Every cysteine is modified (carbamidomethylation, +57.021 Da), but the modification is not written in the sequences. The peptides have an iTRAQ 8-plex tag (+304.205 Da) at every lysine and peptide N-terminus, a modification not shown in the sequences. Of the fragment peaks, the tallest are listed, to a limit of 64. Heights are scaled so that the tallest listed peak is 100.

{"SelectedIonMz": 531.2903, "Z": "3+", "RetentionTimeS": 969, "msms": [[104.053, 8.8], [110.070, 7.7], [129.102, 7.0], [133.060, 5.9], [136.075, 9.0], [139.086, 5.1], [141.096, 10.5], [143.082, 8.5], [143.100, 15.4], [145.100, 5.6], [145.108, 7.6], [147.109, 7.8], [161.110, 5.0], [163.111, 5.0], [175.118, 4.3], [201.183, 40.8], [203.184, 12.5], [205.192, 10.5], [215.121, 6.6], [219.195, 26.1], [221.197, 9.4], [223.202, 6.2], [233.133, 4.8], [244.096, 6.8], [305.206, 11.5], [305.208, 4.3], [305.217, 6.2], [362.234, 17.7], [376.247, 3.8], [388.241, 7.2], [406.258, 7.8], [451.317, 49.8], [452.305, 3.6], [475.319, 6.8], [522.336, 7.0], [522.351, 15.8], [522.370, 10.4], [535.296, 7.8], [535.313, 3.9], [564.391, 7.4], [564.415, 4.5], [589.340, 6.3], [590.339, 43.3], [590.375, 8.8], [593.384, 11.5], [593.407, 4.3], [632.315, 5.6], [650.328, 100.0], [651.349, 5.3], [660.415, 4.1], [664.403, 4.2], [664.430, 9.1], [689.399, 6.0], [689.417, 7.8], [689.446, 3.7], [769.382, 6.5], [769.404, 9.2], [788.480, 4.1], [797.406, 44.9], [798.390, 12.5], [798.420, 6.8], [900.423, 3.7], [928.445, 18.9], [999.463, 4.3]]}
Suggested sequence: TEDFMAAAK
How sure: 99%
Could also be: n/a
Mods: only the fixed ones; Formula: C56[13C]14H114N16[15N]2O21S; Monoisotopic mass: 1590.8537 Da; Mass error: -2.9 ppm; Explained intensity: 40%; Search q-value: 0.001; Protein match: Aconitase/3-isopropylmalate dehydratase large subunit alpha/beta/alpha domain-containing protein (Ahy_A08g041269, A0A445C252); Precursor neutral mass: 1590.849 Da
Peak annotations:
| m/z | ion |
|---|---|
| 104.053 | imm M |
| 406.258 | b1 |
| 451.317 | y1 |
| 522.351 | y2 |
| 535.296 | b2 |
| 593.384 | y3 |
| 632.315 | b3-H2O |
| 650.328 | b3 |
| 664.430 | y4 |
| 769.404 | a4 |
| 797.406 | b4 |
| 928.445 | b5 |
| 999.463 | b6 |

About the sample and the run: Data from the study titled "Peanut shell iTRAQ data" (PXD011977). The sample was prepared from Arachis hypogaea. The sample: run type: fraction series; material: shell; extract: high-pH reversed-phase peptide fraction; itraq channels: mixed treatment conditions. The protein sample was treated with trypsin for digestion. Data acquired on TripleTOF 5600.